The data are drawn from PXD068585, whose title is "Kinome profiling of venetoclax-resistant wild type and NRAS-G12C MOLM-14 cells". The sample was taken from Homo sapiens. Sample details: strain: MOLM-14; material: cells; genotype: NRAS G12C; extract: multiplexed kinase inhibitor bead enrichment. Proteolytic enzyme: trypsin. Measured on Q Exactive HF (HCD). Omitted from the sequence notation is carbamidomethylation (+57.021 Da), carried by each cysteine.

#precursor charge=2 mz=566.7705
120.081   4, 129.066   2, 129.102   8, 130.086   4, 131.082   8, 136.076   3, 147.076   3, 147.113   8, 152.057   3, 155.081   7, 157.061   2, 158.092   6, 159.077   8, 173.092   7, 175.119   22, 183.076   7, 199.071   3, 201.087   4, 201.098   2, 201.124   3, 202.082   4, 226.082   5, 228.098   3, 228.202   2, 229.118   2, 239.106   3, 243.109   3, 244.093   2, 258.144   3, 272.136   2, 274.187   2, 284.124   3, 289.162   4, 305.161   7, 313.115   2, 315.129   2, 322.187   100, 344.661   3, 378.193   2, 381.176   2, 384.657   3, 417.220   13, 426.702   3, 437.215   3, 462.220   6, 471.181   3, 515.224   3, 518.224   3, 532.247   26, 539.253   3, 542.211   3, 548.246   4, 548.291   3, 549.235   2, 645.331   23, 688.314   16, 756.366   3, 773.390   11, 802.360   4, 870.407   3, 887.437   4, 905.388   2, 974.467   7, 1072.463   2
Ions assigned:
175.119 → y1 +R
289.162 → y2 +N
417.220 → y3 +Q
532.247 → y4 +D
645.331 → y5 +I
773.390 → y6 +Q
887.437 → y7 +N
974.467 → y8 +S
159.077 → b2 +AS
158.092 → y1-NH3
272.136 → y2-NH3
515.224 → y4-NH3
756.366 → y6-NH3
378.193 → y6-H2O++
870.407 → y7-NH3
228.098 → b3-H2O
471.181 → b5-NH3
131.082 → a2
Call: ASSNQIDQNR, confident, 99%
Error: -0.4 ppm
Matched intensity: 36%
Bond coverage: 8 of 9
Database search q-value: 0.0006
Measured neutral mass: 1131.526 Da